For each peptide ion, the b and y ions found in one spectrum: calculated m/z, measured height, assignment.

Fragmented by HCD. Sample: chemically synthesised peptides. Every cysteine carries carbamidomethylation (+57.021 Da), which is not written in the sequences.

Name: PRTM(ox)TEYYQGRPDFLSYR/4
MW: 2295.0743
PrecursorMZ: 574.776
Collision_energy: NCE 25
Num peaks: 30
175.119 26 y1
213.111 8 y3²⁺
251.626 59 b4²⁺
254.161 34 b2
302.150 96 b5²⁺
338.182 10 y2
366.671 414 b6²⁺
413.547 18 y10³⁺
425.214 123 y3
448.203 189 b7²⁺
467.902 131 y11³⁺
502.244 79 b4
522.256 77 y12³⁺
527.277 26 y8²⁺
529.734 46 b8²⁺
555.788 531 y9²⁺
593.763 25 b9²⁺
603.292 85 b5
619.817 874 y10²⁺
685.367 67 y5
701.349 999 y11²⁺
732.334 345 b6
733.681 25 y17³⁺
782.881 828 y12²⁺
806.365 38 b13²⁺
847.402 55 y13²⁺
879.899 54 b14²⁺
895.398 201 b7
897.926 28 y14²⁺
1058.461 24 b8

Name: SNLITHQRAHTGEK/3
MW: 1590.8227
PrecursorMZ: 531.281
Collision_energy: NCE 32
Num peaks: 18
147.113 136 y1
167.092 20 y3²⁺
202.082 551 b2
315.166 164 b3
333.177 67 y3
434.225 114 y4
463.744 51 y8²⁺
532.273 221 y9²⁺
571.283 14 y5
582.797 999 y10²⁺
630.334 125 b11²⁺
639.339 723 y11²⁺
642.321 18 y6
695.881 598 y12²⁺
723.366 37 b13²⁺
752.903 63 y13²⁺
798.422 24 y7
926.480 66 y8

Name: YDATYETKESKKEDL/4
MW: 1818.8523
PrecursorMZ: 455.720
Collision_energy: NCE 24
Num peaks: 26
132.102 52 y1
247.129 9 y2
279.098 295 b2
350.135 38 b3
359.864 99 y9³⁺
360.200 251 y6²⁺
402.879 7 y10³⁺
424.722 11 y7²⁺
457.233 121 y11³⁺
488.769 37 y8²⁺
490.916 218 y12³⁺
504.266 27 y4
514.595 779 y13³⁺
539.293 196 y9²⁺
551.240 15 b9²⁺
552.937 999 y14³⁺
563.593 39 b14³⁺
603.814 227 y10²⁺
614.246 11 b5
632.361 7 y5
685.346 474 y11²⁺
719.393 16 y6
735.870 376 y12²⁺
771.388 12 y13²⁺
848.436 15 y7
976.531 7 y8

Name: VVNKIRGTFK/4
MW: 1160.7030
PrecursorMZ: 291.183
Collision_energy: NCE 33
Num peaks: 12
147.113 923 y1
294.181 309 y2
304.679 74 y5²⁺
313.187 56 b3
339.206 48 b9³⁺
361.221 194 y6²⁺
425.269 297 y7²⁺
452.250 116 y4
482.290 306 y8²⁺
608.352 404 y5
721.436 999 y6
849.531 129 y7

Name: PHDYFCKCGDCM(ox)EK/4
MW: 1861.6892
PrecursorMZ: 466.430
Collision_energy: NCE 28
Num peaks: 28
147.113 92 y1
175.577 17 b3²⁺
235.119 226 b2
257.108 29 b4²⁺
276.155 63 y2
292.114 64 y4²⁺
330.642 20 b5²⁺
349.628 13 y5²⁺
350.146 345 b3
401.814 22 y9³⁺
423.191 110 y3
427.499 14 b10³⁺
450.836 59 y10³⁺
513.209 679 b4
522.201 201 y8²⁺
583.221 266 y4
583.231 266 b9²⁺
602.217 999 y9²⁺
640.745 120 b10²⁺
660.278 113 b5
675.751 154 y10²⁺
698.248 27 y5
720.760 29 b11²⁺
755.270 83 y6
757.283 13 y11²⁺
820.308 23 b6
915.300 132 y7
1043.396 15 y8

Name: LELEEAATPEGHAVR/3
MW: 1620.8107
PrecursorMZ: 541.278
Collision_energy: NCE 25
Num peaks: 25
175.119 32 y1
243.134 979 b2
274.187 12 y2
345.224 36 y3
356.218 119 b3
383.204 324 y7²⁺
433.728 198 y8²⁺
469.246 130 y9²⁺
485.261 68 b4
504.765 283 y10²⁺
539.305 68 y5
569.286 437 y11²⁺
614.303 29 b5
633.807 426 y12²⁺
668.347 39 y6
685.340 32 b6
690.349 999 y13²⁺
754.871 198 y14²⁺
756.377 38 b7
765.400 600 y7
857.425 9 b8
866.448 139 y8
937.485 80 y9
1008.522 33 y10
1137.565 28 y11